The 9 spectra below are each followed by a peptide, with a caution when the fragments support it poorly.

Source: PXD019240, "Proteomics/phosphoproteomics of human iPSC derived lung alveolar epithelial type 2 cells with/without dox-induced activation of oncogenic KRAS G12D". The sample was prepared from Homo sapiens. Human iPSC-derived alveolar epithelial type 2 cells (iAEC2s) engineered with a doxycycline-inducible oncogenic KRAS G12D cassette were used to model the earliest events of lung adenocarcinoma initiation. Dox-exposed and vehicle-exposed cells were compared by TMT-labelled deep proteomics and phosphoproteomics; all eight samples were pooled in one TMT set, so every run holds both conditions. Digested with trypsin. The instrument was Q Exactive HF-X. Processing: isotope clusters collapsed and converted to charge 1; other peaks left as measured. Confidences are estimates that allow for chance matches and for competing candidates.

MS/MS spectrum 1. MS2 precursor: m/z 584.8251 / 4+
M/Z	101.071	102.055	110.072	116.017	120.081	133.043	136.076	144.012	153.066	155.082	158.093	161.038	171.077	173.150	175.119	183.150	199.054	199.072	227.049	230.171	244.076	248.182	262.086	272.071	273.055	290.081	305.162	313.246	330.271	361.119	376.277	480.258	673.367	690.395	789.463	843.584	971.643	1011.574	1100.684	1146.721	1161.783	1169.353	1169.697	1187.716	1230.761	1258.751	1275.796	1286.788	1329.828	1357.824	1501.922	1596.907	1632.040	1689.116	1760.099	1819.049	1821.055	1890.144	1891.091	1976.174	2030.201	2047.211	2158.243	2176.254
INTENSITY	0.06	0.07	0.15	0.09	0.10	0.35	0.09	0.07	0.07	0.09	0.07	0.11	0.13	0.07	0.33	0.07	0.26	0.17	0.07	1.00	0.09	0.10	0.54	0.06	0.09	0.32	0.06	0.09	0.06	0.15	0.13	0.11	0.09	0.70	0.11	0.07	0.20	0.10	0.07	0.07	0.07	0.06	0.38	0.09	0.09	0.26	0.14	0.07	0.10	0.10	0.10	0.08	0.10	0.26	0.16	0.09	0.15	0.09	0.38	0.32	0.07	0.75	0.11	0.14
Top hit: unassigned

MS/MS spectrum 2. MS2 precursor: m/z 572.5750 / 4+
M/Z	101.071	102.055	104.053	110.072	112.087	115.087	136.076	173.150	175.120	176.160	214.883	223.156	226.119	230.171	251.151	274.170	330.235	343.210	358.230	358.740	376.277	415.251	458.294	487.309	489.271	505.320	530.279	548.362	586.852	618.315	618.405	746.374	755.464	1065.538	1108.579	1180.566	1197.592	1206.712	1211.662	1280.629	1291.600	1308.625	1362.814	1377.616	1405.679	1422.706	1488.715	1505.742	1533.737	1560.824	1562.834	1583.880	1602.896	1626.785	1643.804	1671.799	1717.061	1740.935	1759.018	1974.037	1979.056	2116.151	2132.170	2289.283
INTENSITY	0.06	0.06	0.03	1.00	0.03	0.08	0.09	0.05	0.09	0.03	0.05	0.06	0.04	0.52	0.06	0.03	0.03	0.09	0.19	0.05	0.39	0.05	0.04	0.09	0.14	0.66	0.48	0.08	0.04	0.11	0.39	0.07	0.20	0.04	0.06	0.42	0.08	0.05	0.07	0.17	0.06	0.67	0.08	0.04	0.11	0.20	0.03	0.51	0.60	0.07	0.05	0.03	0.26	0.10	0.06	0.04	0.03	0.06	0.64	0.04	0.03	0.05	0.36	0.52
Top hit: unassigned

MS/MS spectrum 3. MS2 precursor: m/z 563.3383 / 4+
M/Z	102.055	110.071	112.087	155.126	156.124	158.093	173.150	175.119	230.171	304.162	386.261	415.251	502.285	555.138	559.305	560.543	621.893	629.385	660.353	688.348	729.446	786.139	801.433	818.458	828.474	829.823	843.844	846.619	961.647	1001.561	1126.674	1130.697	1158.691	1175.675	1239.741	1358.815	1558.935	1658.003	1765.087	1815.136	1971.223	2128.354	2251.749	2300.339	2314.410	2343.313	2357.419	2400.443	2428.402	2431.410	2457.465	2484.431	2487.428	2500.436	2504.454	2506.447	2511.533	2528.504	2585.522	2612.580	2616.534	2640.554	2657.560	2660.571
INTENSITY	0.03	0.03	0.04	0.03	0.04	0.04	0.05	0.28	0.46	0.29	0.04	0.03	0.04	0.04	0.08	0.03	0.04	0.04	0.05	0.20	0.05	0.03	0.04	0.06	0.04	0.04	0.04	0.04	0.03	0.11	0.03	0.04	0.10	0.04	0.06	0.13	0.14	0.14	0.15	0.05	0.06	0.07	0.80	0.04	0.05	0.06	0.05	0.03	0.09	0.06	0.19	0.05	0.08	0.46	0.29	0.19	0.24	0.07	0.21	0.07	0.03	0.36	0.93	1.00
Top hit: no reliable match

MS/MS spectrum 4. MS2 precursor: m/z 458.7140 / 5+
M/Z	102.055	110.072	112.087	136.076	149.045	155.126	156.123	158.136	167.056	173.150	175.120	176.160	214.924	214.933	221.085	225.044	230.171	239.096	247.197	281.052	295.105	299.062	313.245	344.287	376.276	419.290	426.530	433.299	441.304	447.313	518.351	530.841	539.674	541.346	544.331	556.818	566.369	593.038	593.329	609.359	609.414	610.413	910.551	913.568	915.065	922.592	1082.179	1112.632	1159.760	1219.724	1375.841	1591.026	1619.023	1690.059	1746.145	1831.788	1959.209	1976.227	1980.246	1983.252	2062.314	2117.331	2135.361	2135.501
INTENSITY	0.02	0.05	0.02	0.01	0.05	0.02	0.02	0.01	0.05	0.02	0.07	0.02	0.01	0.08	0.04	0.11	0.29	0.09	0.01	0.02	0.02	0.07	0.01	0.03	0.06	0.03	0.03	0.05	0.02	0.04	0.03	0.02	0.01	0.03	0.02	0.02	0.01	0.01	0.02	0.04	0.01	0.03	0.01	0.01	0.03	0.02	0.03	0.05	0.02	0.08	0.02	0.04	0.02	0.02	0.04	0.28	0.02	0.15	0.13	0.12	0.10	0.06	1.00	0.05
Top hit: no confident match

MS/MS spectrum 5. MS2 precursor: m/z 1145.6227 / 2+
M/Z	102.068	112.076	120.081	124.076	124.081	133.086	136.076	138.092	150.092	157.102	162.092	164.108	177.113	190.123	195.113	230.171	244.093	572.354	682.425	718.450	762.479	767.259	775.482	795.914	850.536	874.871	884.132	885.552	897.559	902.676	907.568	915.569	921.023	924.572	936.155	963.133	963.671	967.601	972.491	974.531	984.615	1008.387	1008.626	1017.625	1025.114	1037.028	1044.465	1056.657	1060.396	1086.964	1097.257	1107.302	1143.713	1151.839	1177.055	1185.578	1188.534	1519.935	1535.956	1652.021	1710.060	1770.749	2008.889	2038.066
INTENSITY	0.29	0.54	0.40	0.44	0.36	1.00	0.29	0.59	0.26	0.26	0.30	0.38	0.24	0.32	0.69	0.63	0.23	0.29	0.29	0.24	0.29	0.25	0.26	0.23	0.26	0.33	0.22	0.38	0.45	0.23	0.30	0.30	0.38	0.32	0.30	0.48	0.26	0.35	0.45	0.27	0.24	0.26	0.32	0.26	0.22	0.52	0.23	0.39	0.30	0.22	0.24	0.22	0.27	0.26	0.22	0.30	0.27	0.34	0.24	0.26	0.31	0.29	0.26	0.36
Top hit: no reliable match

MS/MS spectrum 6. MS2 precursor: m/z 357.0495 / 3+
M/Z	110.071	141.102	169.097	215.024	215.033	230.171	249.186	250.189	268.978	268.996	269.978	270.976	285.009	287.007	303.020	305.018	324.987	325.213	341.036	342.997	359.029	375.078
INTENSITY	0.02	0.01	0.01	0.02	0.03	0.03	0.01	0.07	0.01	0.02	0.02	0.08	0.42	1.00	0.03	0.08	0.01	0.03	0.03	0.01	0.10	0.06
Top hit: no confident match

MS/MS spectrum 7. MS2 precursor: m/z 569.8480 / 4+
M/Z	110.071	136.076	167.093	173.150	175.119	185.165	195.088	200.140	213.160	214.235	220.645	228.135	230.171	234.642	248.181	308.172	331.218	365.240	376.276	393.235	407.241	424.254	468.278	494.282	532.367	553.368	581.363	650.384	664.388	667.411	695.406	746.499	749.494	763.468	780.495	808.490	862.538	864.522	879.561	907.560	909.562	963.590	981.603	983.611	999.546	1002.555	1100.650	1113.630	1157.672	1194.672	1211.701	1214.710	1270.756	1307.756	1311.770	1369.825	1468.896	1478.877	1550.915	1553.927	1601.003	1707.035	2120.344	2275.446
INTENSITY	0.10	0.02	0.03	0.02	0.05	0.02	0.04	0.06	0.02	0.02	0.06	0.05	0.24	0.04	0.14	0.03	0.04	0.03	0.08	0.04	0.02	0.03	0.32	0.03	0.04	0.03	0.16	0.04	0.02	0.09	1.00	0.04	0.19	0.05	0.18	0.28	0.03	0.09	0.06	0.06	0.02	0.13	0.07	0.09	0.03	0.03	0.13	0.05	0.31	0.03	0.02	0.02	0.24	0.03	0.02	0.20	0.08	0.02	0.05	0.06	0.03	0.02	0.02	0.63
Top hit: (+229.16)-LHSLQVLVLSNNALRTLR
P(correct): 0.50
Peak labels:
175.119	y1
365.240	y6(2+)
1157.672	y10
1369.825	y12
1468.896	y13
808.490	b5
907.560	b6
780.495	a5
879.561	a6
110.071	imm. H
230.171	cleaved tag

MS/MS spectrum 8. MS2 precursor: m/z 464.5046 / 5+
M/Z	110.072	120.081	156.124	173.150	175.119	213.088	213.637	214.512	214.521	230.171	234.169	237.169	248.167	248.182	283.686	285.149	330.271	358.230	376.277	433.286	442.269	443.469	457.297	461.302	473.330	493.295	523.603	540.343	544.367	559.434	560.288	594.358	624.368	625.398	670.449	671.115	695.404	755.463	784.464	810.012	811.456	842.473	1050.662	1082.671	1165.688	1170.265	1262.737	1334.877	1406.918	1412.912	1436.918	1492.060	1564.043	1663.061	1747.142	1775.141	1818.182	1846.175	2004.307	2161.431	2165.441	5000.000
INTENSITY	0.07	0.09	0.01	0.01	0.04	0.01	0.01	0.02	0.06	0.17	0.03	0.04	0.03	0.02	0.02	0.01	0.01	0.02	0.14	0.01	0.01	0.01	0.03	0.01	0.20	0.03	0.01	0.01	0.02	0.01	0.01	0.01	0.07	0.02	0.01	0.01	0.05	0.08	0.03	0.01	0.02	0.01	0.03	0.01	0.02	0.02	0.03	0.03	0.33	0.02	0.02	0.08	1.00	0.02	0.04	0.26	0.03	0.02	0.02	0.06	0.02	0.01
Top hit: (+229.16)-K(+229.16)FEK(+229.16)NLTLLAPK(+229.16)
P(correct): 0.40
Peak labels:
376.277	y1
473.330	y2
237.169	y2(2+)
544.367	y3
1775.141	b9
1846.175	b10
559.434	a1
1747.142	a9
1818.182	a10
442.269	internal NLTL
120.081	imm. F
230.171	cleaved tag

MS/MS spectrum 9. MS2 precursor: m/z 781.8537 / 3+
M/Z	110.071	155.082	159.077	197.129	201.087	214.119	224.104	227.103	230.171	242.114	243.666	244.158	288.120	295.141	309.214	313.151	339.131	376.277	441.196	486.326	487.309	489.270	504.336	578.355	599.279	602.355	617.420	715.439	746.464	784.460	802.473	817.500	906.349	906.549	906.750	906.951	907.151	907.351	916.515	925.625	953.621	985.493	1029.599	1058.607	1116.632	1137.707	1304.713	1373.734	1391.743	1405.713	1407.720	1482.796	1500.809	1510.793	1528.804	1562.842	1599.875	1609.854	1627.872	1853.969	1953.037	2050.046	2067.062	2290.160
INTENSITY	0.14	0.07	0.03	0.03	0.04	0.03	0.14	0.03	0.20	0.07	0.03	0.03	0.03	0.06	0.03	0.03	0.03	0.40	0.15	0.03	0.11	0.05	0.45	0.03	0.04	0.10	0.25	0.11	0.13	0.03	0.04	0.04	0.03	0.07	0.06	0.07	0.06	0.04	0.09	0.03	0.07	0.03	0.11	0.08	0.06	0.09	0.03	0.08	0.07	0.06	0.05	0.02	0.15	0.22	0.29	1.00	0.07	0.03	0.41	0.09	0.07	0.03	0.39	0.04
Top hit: not identified